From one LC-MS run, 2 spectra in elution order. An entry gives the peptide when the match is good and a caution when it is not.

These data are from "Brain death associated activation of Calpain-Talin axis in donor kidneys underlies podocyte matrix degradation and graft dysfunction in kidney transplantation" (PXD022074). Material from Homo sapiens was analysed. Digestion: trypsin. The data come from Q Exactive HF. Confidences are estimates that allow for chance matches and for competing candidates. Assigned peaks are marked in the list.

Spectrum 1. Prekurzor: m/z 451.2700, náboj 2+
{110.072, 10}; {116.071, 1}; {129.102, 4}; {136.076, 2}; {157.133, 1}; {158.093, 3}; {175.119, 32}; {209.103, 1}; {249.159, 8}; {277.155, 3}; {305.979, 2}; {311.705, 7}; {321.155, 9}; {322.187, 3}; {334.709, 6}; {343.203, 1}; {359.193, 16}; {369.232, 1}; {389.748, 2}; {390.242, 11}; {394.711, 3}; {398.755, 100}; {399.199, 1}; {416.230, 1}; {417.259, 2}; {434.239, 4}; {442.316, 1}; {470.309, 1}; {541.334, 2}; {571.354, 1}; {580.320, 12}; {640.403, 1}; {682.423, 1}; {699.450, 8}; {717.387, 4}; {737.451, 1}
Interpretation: unassigned

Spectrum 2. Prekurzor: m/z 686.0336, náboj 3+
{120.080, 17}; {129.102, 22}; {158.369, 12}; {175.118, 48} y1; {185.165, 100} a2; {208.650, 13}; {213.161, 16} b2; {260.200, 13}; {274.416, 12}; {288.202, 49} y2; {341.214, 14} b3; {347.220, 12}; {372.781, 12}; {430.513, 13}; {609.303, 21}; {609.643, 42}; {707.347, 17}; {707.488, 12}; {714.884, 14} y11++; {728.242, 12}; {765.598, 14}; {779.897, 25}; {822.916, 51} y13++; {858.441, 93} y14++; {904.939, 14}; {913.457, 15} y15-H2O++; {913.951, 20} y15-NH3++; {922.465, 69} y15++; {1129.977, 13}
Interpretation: LVQASEELLREHYAELR
Estimated confidence: 0.90